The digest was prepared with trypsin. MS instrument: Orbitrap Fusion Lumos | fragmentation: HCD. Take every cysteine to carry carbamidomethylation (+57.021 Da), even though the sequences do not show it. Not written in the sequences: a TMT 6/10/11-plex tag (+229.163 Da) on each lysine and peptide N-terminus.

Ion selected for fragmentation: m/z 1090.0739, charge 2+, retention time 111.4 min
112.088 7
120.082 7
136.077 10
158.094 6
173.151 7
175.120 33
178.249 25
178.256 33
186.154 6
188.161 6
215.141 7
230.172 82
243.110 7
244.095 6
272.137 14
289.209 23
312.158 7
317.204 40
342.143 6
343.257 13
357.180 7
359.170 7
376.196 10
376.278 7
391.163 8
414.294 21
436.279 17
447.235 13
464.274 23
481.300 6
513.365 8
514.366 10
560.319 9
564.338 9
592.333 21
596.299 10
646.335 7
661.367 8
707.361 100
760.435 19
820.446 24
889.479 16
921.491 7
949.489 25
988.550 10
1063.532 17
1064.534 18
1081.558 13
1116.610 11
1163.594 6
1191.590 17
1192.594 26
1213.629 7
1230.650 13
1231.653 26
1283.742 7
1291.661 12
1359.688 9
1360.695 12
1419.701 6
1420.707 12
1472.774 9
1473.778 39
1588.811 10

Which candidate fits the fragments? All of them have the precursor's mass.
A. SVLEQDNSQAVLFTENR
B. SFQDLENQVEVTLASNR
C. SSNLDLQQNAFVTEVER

B; SFQDLENQVEVTLASNR.

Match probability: 99%
Annotated peaks:
112.09,imm R-17
120.08,imm F
158.09,y1-17
175.12,y1
215.14,int TL
230.17,cleaved tag
243.11,int NQ
244.10,int QD
272.14,y2-17
289.21,a1
317.20,b1
357.18,int QDL
359.17,y3-17
376.20,y3
391.16,int FQD
436.28,a2
447.24,y4
464.27,b2
560.32,y5
564.34,a3
592.33,b3
661.37,y6
707.36,b4
760.44,y7
820.45,b5
889.48,y8
921.49,a6
949.49,b6
988.55,y9
1063.53,b7
1064.53,b7 13C
1081.56,parent-17^2
1116.61,y10
1163.59,a8
1191.59,b8
1213.63,y11-17
1230.65,y11
1359.69,y12
1360.70,y12 13C
1419.70,b10
1472.77,y13